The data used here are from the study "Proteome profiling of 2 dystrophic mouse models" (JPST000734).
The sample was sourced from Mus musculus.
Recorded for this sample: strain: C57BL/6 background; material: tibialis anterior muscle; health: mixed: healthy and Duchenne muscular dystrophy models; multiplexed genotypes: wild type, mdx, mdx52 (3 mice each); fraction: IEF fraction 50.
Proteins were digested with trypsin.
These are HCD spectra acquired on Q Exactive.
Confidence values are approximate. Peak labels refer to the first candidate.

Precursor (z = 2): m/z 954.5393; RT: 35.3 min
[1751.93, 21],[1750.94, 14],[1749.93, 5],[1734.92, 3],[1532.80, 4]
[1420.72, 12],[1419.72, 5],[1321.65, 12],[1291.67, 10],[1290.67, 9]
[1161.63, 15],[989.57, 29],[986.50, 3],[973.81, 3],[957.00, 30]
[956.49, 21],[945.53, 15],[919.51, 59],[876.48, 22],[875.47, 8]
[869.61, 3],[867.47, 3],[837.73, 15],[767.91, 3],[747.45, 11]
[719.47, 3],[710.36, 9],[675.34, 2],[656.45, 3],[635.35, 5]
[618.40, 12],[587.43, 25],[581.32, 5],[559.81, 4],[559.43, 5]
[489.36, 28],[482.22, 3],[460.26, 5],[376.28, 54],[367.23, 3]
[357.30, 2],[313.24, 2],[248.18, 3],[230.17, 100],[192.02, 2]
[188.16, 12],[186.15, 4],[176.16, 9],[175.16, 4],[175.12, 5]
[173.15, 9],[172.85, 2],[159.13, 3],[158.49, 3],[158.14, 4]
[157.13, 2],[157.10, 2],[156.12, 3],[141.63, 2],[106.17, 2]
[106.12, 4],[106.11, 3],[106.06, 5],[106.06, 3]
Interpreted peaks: whole tag at 230.17; y1 at 376.28; y2 at 489.36; a1 at 559.43; b6(2+) at 581.32; b1 at 587.43; y3 at 618.40; b8(2+) at 710.36; a2 at 719.47; b2 at 747.45; y5 at 876.48; b4 at 919.51; parent-18(2+) at 945.53; y6 at 989.57; b6 at 1161.63; b7 at 1290.67; b7 iso1 at 1291.67; y9 at 1321.65; b8 at 1419.72; b9 at 1532.80
Suggested sequence: (+229.16)-K(+229.16)C(+57.02)GDLEEELK(+229.16) (99%)
PTMs: a TMT 6/10/11-plex tag on the N-terminus, a TMT 6/10/11-plex tag on K1, carbamidomethylation on C2 and a TMT 6/10/11-plex tag on K10 | Molecular formula: C74[13C]12H145N16[15N]3O26S | Theoretical neutral mass: 1907.0642 Da | Precursor error: -0.1 ppm | Measured neutral mass: 1907.064 Da